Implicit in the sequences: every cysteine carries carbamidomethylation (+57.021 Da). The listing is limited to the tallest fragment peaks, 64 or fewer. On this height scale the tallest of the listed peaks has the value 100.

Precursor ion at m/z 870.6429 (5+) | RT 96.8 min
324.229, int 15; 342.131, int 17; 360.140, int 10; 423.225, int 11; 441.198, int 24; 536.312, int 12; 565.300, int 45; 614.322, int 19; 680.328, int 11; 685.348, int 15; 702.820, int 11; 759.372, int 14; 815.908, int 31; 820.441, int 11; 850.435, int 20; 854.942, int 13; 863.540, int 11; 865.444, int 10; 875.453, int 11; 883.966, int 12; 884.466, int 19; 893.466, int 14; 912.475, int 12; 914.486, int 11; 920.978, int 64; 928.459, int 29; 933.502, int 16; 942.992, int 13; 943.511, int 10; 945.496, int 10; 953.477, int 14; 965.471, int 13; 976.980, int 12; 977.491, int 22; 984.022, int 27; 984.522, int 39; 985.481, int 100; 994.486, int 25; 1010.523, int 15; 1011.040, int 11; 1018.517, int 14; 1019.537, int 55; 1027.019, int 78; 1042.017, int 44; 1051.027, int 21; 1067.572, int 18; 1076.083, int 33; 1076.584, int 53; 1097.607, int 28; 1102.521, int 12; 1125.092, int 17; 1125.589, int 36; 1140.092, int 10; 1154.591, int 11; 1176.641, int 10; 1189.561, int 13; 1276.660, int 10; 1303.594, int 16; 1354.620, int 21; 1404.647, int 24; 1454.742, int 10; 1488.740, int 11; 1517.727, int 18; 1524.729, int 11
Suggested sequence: EPILNIHDLTQIHSDM[Oxidation]NLPVPDPILLTNSHDGLDGPTYK (probable, 90%)
Modified residues: oxidation on M16 | Chemical formula: C192H302N50O63S | Calculated mass: 4348.1686 Da | Share of listed intensity explained: 54% | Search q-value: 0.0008 | Protein: Proteasome activator complex subunit 3 (PSME3, P61289) | Protein positions: 47-85 | Organism: Homo sapiens | Measured neutral mass: 4348.178 Da | Order taken from the database: E1-N17, P19-V20, P21-D22, P23-I24, G32-L33, G35-K39
Identified fragments: 324.229 [internal PIL]; 423.225 [internal PDPI]; 536.312 [internal PDPIL]; 565.300 [y5]; 614.322 [y17+++]; 680.328 [y6]; 702.820 [y13++]; 759.372 [y14++]; 815.908 [y15++]; 850.435 [y8]; 854.942 [b15-H2O++]; 912.475 [y17-NH3++]; 914.486 [b8-H2O]; 920.978 [y17++]; 928.459 [b16-H2O++]; 965.471 [y9]; 985.481 [b17-H2O++]; 994.486 [b17++]; 1027.019 [y19++]; 1042.017 [b18-H2O++]; 1051.027 [b18++]; 1102.521 [y10]; 1125.092 [y21++]; 1125.589 [y21++ isotope]; 1140.092 [b20-H2O++]; 1189.561 [y11]; 1303.594 [y12]; 1404.647 [y13]; 1517.727 [y14]

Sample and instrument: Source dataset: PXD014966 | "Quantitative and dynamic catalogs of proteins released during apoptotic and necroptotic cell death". The sample originates from Homo sapiens. Recorded for this sample: treatment: vehicle (DMSO); time: 7 h; method: label-free. Cleavage enzyme: trypsin. Fragment ions were generated by HCD.